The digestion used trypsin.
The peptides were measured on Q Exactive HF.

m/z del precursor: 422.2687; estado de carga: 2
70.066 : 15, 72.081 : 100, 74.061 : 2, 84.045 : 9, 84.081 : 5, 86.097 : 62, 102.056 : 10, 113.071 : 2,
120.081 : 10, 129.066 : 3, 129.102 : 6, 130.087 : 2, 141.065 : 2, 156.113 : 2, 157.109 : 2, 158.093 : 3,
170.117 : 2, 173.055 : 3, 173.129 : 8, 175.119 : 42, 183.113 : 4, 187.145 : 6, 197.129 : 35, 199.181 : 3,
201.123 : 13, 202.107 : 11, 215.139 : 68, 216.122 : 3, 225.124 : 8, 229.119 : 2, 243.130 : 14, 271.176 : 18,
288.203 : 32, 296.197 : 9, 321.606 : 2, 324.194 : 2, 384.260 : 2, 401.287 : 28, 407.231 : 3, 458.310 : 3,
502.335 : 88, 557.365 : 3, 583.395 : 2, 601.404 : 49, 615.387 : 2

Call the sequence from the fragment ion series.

With a charge of 2+, the precursor at m/z 422.2687 amounts to 842.523 Da as a neutral molecule.

Here is the y series, read from the C-terminus and starting from water plus a proton (19.018):
y1 175.119: +156.101 = R
y2 288.203: +113.084 = L/I
y3 401.287: +113.084 = L/I
y4 502.335: +101.048 = T
y5 601.404: +99.069 = V
From the last y ion up to MH+: 242.13 = possibly E + L/I, or K + N (order not shown)

What the steps support is (242.13 Da)VTLLR; they leave the rest open. L = Leu or Ile.

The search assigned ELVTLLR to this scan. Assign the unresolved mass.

The gap of 242.13 is EL, calculated 242.127.
Whole peptide: calculated 842.523 Da, measured 842.523.

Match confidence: confident, 99%
Assigned peaks: immonium V = 72.081 | y4 = 502.335 | a2 = 215.139 | immonium L/I = 86.097 | y5 = 601.404 | y1 = 175.119 | y2 = 288.203 | y3 = 401.287 | y2-NH3 = 271.176 | int VT = 201.123 | a1 = 102.056 | immonium E-H2O = 84.045 | b2-H2O = 225.124 | int VT-CO = 173.129 | int VT-H2O = 183.113 | y1-NH3 = 158.093 | b3-H2O = 324.194 | y5-H2O = 583.395 | immonium T = 74.061 | y1-H2O = 157.109 | y3-NH3 = 384.260